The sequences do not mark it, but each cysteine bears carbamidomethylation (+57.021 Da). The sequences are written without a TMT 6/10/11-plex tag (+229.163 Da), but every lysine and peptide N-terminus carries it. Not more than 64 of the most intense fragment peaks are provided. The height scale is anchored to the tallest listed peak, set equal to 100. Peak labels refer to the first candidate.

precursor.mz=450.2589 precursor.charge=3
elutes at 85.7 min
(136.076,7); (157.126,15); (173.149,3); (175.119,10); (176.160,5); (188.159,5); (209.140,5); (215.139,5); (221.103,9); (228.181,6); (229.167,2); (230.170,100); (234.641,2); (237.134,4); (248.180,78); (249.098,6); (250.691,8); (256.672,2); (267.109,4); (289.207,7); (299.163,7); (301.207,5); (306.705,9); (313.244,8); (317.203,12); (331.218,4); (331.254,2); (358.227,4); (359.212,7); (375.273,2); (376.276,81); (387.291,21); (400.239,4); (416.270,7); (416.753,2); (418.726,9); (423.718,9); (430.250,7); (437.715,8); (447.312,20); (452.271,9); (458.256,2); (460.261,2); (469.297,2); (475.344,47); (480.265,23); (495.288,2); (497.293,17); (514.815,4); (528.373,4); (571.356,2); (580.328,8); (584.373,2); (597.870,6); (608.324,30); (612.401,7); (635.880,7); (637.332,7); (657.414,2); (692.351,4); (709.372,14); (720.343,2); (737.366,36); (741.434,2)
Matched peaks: {"376.276": "y1 +K", "475.344": "y2 +V", "612.401": "y3 +H", "306.705": "y3^2", "317.203": "b1 +S", "480.265": "b2 +Y", "608.324": "b3 +Q", "737.366": "b4 +E", "437.715": "b5^2 +H", "720.343": "b4-17", "289.207": "a1", "452.271": "a2", "580.328": "a3", "709.372": "a4", "136.076": "imm. Y", "230.170": "cleaved tag"}
First choice: SYQEHVK
Conf.: near certain, 98%
Lower-ranked matches: none
Modified residues: only the fixed ones | Theoretical neutral mass: 1347.7552 Da | Intensity explained: 53% | Cleavages seen: 6 of 6 | Measured neutral mass: 1347.755 Da | Residues the ladder does not order: none

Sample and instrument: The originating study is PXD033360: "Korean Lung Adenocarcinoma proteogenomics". Biological source: Homo sapiens. Conditions of this sample: material: lung tissue; clinical group: never-smoker lung adenocarcinoma without EGFR or ALK alteration; extract: tryptic peptides, high-pH reversed-phase fraction, global proteome; fraction: 18. Proteins were proteolysed with trypsin. Spectra were recorded on Q Exactive using HCD fragmentation.